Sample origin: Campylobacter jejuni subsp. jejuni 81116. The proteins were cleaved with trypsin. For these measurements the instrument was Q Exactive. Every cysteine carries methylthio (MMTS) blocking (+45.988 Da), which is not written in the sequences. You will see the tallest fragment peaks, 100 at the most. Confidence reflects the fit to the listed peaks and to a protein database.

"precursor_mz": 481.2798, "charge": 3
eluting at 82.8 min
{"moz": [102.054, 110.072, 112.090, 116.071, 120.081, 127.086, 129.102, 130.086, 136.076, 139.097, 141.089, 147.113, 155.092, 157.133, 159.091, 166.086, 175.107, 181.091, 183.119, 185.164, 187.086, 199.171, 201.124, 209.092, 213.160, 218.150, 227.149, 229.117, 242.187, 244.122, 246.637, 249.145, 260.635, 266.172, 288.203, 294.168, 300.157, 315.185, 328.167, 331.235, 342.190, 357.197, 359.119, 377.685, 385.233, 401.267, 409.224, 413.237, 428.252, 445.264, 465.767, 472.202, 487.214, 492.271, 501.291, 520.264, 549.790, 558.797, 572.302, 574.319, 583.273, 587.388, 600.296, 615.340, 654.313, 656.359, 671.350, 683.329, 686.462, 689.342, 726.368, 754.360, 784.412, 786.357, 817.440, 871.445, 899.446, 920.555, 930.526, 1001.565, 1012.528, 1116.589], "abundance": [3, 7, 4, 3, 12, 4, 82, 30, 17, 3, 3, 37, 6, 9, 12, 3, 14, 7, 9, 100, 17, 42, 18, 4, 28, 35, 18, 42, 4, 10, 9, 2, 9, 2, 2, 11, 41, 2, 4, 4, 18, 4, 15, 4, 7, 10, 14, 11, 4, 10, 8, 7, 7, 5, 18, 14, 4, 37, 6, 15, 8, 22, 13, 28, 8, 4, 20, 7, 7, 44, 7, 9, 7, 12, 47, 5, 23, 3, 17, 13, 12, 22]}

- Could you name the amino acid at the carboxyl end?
  Lysine, symbol K.

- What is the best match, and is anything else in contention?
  {"VLIDALKDENIAK": "99%"}

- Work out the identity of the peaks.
  147.113 y1+ +K
218.150 y2+ +A
331.235 y3+ +I
574.319 y5+ +EN
689.342 y6+ +D
817.440 y7+ +K
409.224 y7++
930.526 y8+ +L
465.767 y8++
1001.565 y9+ +A
1116.589 y10+ +D
558.797 y10++
615.340 y11++ +I
213.160 b2+ +VL
129.102 y1-H2O+
130.086 y1-NH3+
201.124 y2-NH3+
428.252 y4-NH3+
549.790 y10-H2O++
185.164 a2+
229.117 internal ID
242.187 internal LK
300.157 internal IDA
359.119 internal DEN
413.237 internal LIDA
472.202 internal DENI
487.214 internal KDEN
102.054 immonium E
Probable co-eluting peptide: RHPEYAVSVLLR/3 at m/z 480.61, with y2+ 288.203, b2+ 294.168, b4+ 520.264, y5+ 587.388, b5+ 683.329, b6+ 754.360, y8+ 920.555